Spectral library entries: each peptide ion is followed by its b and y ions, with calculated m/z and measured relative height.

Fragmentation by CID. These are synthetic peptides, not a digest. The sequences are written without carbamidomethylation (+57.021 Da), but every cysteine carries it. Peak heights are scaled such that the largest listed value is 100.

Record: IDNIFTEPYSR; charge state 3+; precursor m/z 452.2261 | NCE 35
pic 213.111 / 4 <y3++>
pic 229.118 / 2 <b2>
pic 262.151 / 99 <y2>
pic 326.158 / 3 <y5++>
pic 343.161 / 9 <b3>
pic 376.682 / 8 <y6++>
pic 425.214 / 11 <y3>
pic 456.245 / 4 <b4>
pic 522.267 / 100 <y4>
pic 563.780 / 2 <y9++>
pic 603.314 / 15 <b5>
pic 621.293 / 5 <y10++>
pic 651.310 / 5 <y5>
pic 704.361 / 5 <b6>
pic 752.357 / 2 <y6>
pic 833.404 / 20 <b7>

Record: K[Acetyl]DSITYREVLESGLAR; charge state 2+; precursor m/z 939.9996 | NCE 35
pic 416.262 / 1 <y4>
pic 503.294 / 9 <y5>
pic 632.336 / 2 <y6>
pic 646.852 / 1 <y11++>
pic 745.420 / 3 <y7>
pic 797.433 / 100 <y14++>
pic 844.489 / 3 <y8>
pic 854.947 / 1 <y15++>
pic 906.468 / 2 <b7>
pic 973.531 / 4 <y9>
pic 1035.510 / 2 <b8>
pic 1134.579 / 2 <b9>
pic 1247.663 / 3 <b10>
pic 1376.706 / 13 <b11>
pic 1463.738 / 1 <b12>
pic 1704.880 / 3 <b15>

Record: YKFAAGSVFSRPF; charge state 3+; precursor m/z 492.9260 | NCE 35
pic 166.086 / 3 <y1>
pic 263.139 / 12 <y2>
pic 292.166 / 4 <b2>
pic 327.174 / 63 <y5++>
pic 363.184 / 4 <b7++>
pic 376.708 / 11 <y6++>
pic 412.719 / 64 <b8++>
pic 419.240 / 16 <y3>
pic 420.224 / 5 <y7++>
pic 439.234 / 5 <b3>
pic 448.735 / 7 <y8++>
pic 484.253 / 5 <y9++>
pic 486.253 / 2 <b9++>
pic 506.272 / 49 <y4>
pic 510.271 / 2 <b4>
pic 529.769 / 10 <b10++>
pic 581.308 / 4 <b5>
pic 593.306 / 3 <y11++>
pic 607.819 / 37 <b11++>
pic 638.330 / 3 <b6>
pic 653.341 / 100 <y5>
pic 656.346 / 11 <b12++>
pic 657.354 / 5 <y12++>
pic 725.362 / 14 <b7>
pic 752.409 / 3 <y6>
pic 824.430 / 23 <b8>

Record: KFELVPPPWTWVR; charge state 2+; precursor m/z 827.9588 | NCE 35
pic 276.171 / 1 <b2>
pic 405.213 / 2 <b3>
pic 518.297 / 2 <b4>
pic 519.780 / 2 <y8++>
pic 617.366 / 45 <b5>
pic 714.419 / 3 <b6>
pic 763.911 / 1 <y12++>
pic 941.499 / 3 <y7>
pic 1038.552 / 100 <y8>
pic 1137.620 / 5 <y9>
pic 1250.704 / 2 <y10>
pic 1379.747 / 1 <y11>

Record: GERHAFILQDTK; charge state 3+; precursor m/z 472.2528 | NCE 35
pic 147.113 / 4 <y1>
pic 187.071 / 3 <b2>
pic 240.619 / 3 <b4++>
pic 248.160 / 43 <y2>
pic 276.138 / 11 <b5++>
pic 302.669 / 2 <y5++>
pic 343.172 / 3 <b3>
pic 349.672 / 36 <b6++>
pic 359.211 / 5 <y6++>
pic 363.187 / 3 <y3>
pic 406.214 / 40 <b7++>
pic 432.745 / 5 <y7++>
pic 462.756 / 31 <b8++>
pic 480.231 / 7 <b4>
pic 491.246 / 14 <y4>
pic 526.785 / 11 <b9++>
pic 536.793 / 3 <y9++>
pic 551.268 / 14 <b5>
pic 584.299 / 100 <b10++>
pic 604.330 / 35 <y5>
pic 614.844 / 7 <y10++>
pic 634.823 / 19 <b11++>
pic 698.337 / 10 <b6>
pic 717.414 / 30 <y6>
pic 811.421 / 12 <b7>
pic 864.483 / 4 <y7>
pic 924.505 / 3 <b8>
pic 935.520 / 1 <y8>

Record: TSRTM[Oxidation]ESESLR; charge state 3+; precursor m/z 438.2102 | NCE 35
pic 175.119 / 13 <y1>
pic 189.087 / 13 <b2>
pic 288.203 / 27 <y2>
pic 296.158 / 13 <y5++>
pic 297.139 / 20 <b5++>
pic 345.188 / 13 <b3>
pic 361.661 / 40 <b6++>
pic 375.235 / 80 <y3>
pic 405.177 / 93 <b7++>
pic 446.236 / 53 <b4>
pic 469.698 / 13 <b8++>
pic 484.721 / 13 <y8++>
pic 504.278 / 87 <y4>
pic 513.214 / 7 <b9++>
pic 562.772 / 100 <y9++>
pic 591.310 / 80 <y5>
pic 593.271 / 20 <b5>
pic 606.288 / 13 <y10++>
pic 720.352 / 20 <y6>
pic 722.314 / 13 <b6>

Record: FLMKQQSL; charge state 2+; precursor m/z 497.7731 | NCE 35
pic 219.134 / 10 <y2>
pic 260.651 / 2 <b4++>
pic 261.160 / 45 <b2>
pic 347.193 / 7 <y3>
pic 367.697 / 6 <y6++>
pic 388.710 / 2 <b6++>
pic 392.200 / 8 <b3>
pic 424.239 / 6 <y7++>
pic 432.226 / 32 <b7++>
pic 475.251 / 8 <y4>
pic 520.295 / 1 <b4>
pic 603.346 / 24 <y5>
pic 648.354 / 3 <b5>
pic 734.387 / 100 <y6>
pic 776.412 / 19 <b6>
pic 847.471 / 3 <y7>
pic 863.444 / 8 <b7>